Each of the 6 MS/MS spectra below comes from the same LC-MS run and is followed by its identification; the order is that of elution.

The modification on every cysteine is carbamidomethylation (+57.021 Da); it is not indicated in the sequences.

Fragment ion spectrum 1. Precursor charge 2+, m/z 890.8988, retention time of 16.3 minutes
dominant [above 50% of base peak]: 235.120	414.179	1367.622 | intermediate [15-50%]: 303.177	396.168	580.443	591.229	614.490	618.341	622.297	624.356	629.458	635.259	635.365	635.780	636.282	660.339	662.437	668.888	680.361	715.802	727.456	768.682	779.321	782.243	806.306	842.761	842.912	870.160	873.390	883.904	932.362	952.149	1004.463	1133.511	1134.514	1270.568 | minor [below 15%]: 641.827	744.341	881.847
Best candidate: EFHPHENTEVEEQR [high, 90%]
Calculated mass: 1779.7812 Da
Precursor error: +1.0 ppm
Protein match: Protein mono-ADP-ribosyltransferase PARP4 (Parp4, E9PYK3)
Neutral mass: 1779.783 Da
Identified fragments:
| m/z | ion |
|---|---|
| 303.18 | y2 +QR |
| 660.34 | y5 +VEE |
| 1004.46 | y8 +NTE |
| 1133.51 | y9 +E |
| 1270.57 | y10 +H |
| 635.78 | y10++ |
| 1367.62 | y11 +P |
| 414.18 | b3 +EFH |
| 873.39 | y7-NH3 |
| 744.34 | y12-NH3++ |
| 396.17 | b3-H2O |
| 1134.51 | y9 13C |

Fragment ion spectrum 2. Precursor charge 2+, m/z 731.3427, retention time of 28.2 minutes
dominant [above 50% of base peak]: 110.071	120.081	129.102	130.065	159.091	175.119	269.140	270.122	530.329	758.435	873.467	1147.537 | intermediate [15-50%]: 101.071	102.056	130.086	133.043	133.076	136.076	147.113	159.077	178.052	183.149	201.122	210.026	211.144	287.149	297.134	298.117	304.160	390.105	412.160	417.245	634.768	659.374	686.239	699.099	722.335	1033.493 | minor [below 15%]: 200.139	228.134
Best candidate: QWNCDVELLER [very high, 99%]
Calculated mass: 1460.6718 Da
Precursor error: -0.7 ppm
Protein match: Telomerase protein component 1 (Tep1, P97499)
Neutral mass: 1460.671 Da
Identified fragments:
| m/z | ion |
|---|---|
| 175.12 | y1 +R |
| 304.16 | y2 +E |
| 417.25 | y3 +L |
| 530.33 | y4 +L |
| 659.37 | y5 +E |
| 758.44 | y6 +V |
| 873.47 | y7 +D |
| 1033.49 | y8 +C |
| 1147.54 | y9 +N |
| 297.13 | b2-H2O |
| 298.12 | b2-NH3 |
| 412.16 | b3-NH3 |
| 686.24 | b5-H2O |
| 101.07 | a1 |
| 287.15 | a2 |
| 722.34 | parent-H2O++ |
| 390.11 | NCD internal |
| 102.06 | imm. E |
| 133.04 | imm. C(cam) |
| 159.09 | imm. W |

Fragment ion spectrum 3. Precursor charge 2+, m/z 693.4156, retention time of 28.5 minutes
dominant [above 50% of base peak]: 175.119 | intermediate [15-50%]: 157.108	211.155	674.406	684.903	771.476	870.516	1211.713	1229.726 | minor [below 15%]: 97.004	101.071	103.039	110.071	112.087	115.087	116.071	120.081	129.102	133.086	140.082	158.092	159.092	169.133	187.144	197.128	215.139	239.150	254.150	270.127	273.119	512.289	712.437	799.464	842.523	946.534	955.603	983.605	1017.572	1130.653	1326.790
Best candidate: RVLAFSPVIIDR [very high, 99%]
Calculated mass: 1384.8191 Da
Precursor error: -1.7 ppm
Protein match: Caspase recruitment domain-containing protein 19 (Card19, Q9D1I2)
Neutral mass: 1384.817 Da
Identified fragments:
| m/z | ion |
|---|---|
| 175.12 | y1 +R |
| 712.44 | y6 |
| 799.46 | y7 +S |
| 946.53 | y8 +F |
| 1017.57 | y9 +A |
| 1130.65 | y10 +L |
| 1229.73 | y11 +V |
| 674.41 | b6 |
| 870.52 | b8 +PV |
| 983.61 | b9 +I |
| 1211.71 | b11 +ID |
| 157.11 | y1-H2O |
| 158.09 | y1-NH3 |
| 273.12 | y2-NH3 |
| 239.15 | b2-NH3 |
| 842.52 | a8 |
| 955.60 | a9 |
| 684.90 | parent-NH3++ |
| 169.13 | PV-CO internal |
| 197.13 | PV internal |
| 112.09 | imm. R-NH3 |
| 120.08 | imm. F |

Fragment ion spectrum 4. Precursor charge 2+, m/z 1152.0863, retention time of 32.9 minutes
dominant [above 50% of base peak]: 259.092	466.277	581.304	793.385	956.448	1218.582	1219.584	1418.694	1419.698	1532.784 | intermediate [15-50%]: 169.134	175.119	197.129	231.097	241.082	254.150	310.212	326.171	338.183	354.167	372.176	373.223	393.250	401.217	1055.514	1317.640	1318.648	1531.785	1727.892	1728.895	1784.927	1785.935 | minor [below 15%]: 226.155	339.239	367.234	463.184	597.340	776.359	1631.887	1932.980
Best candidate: EEIFGPVLTVYVYPDDKYR [very high, 99%]
Calculated mass: 2302.1522 Da
Precursor error: +2.6 ppm
Protein match: Delta-1-pyrroline-5-carboxylate dehydrogenase, mitochondrial (Aldh4a1, Q8CHT0)
Neutral mass: 2302.158 Da
Identified fragments:
| m/z | ion |
|---|---|
| 175.12 | y1 +R |
| 338.18 | y2 +Y |
| 466.28 | y3 +K |
| 581.30 | y4 +D |
| 793.39 | y6 +PD |
| 956.45 | y7 +Y |
| 1055.51 | y8 +V |
| 1218.58 | y9 +Y |
| 1317.64 | y10 +V |
| 1418.69 | y11 +T |
| 1531.79 | y12 +L |
| 1727.89 | y14 +PV |
| 1784.93 | y15 +G |
| 259.09 | b2 +EE |
| 372.18 | b3 +I |
| 776.36 | y6-NH3 |
| 241.08 | b2-H2O |
| 354.17 | b3-H2O |
| 231.10 | a2 |
| 169.13 | PV-CO internal |
| 197.13 | PV internal |
| 254.15 | GPV internal |
| 310.21 | PVL internal |
| 367.23 | GPVL internal |
| 401.22 | FGPV internal |
| 1219.58 | y9 13C |
| 1318.65 | y10 13C |
| 1419.70 | y11 13C |
| 1532.78 | y12 13C |
| 1728.90 | y14 13C |

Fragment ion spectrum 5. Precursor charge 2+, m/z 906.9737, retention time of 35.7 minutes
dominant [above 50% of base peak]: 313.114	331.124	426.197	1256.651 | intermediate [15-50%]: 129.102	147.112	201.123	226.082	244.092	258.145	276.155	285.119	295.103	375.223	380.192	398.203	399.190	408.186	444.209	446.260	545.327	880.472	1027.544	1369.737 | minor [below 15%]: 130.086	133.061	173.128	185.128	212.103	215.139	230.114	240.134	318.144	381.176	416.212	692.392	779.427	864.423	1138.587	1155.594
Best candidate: ENSLITQFTSFVAVEK [very high, 99%]
Calculated mass: 1811.9305 Da
Precursor error: +1.3 ppm
Protein match: Protein mono-ADP-ribosyltransferase PARP4 (Parp4, E9PYK3)
Neutral mass: 1811.933 Da
Identified fragments:
| m/z | ion |
|---|---|
| 147.11 | y1 +K |
| 276.16 | y2 +E |
| 375.22 | y3 +V |
| 446.26 | y4 +A |
| 545.33 | y5 +V |
| 692.39 | y6 +F |
| 779.43 | y7 +S |
| 880.47 | y8 +T |
| 1027.54 | y9 +F |
| 1155.59 | y10 +Q |
| 1256.65 | y11 +T |
| 1369.74 | y12 +I |
| 244.09 | b2 +EN |
| 331.12 | b3 +S |
| 444.21 | b4 +L |
| 129.10 | y1-H2O |
| 130.09 | y1-NH3 |
| 258.15 | y2-H2O |
| 226.08 | b2-H2O |
| 313.11 | b3-H2O |
| 426.20 | b4-H2O |
| 416.21 | a4 |
| 173.13 | SL-CO internal |
| 201.12 | SL internal |
| 212.10 | TQ-H2O internal |
| 215.14 | IT internal |
| 230.11 | TQ internal |

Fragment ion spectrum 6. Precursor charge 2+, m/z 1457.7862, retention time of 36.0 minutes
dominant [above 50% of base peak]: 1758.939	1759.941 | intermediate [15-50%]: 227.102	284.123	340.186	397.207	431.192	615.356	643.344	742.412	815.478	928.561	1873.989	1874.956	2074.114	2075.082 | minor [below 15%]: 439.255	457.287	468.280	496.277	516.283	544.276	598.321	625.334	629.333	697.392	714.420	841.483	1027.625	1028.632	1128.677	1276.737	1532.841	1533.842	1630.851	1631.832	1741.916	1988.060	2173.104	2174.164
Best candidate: VVFGPELVSLDPEEQFTVLSLSAGRPK [high, 90%]
Calculated mass: 2913.5488 Da
Precursor error: +3.1 ppm
Protein match: Major vault protein (Mvp, Q9EQK5)
Neutral mass: 2913.558 Da
Identified fragments:
| m/z | ion |
|---|---|
| 457.29 | y4 |
| 615.36 | y6 +SA |
| 815.48 | y8 +SL |
| 928.56 | y9 +L |
| 1027.63 | y10 +V |
| 1128.68 | y11 +T |
| 1532.84 | y14 +EQF |
| 1758.94 | y16 +PE |
| 1873.99 | y17 +D |
| 2074.11 | y19 +SL |
| 629.33 | b6 |
| 742.41 | b7 +L |
| 841.48 | b8 +V |
| 598.32 | y6-NH3 |
| 1741.92 | y16-NH3 |
| 714.42 | a7 |
| 284.12 | GPE internal |
| 340.19 | PEL internal |
| 397.21 | GPEL internal |
| 431.19 | FGPE internal |
| 439.26 | PELV internal |
| 1028.63 | y10 13C |
| 1533.84 | y14 13C |
| 1759.94 | y16 13C |

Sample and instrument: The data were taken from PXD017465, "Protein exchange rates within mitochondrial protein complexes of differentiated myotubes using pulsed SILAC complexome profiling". Organism of origin: Mus musculus. Experimental condition: strain: C2C12; material: differentiated myotubes, mitochondrial fraction; treatment: pulsed SILAC heavy arginine and lysine; time: 7 hours labelling. The digest was prepared with trypsin. Fragmentation: HCD; instrument: Q Exactive.